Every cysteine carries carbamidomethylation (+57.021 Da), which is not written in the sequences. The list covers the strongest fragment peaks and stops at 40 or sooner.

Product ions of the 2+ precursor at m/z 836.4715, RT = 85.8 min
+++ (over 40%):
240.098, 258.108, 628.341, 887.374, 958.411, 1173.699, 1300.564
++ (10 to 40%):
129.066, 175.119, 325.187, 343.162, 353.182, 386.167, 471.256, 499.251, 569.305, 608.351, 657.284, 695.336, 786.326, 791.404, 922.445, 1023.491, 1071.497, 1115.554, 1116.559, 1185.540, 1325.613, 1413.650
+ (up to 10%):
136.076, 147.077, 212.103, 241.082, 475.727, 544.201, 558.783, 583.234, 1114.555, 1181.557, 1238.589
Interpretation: PSSNIPIELIPHINK (about even)
Neutral mass: 1670.928 Da
Matched peaks:
* 608.35 = y5
* 1173.70 = y10
* 386.17 = b4
* 499.25 = b5
* 471.26 = a5

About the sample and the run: Sample organism: Mus musculus. Sample details: strain: Min6; material: pancreatic beta cell line cells; treatment: anti-Flag pull-down; extract: Flag immunoprecipitation eluate. Peptides were produced with trypsin as the protease. The mass spectrometer used was Orbitrap Fusion Lumos, with HCD as the fragmentation method.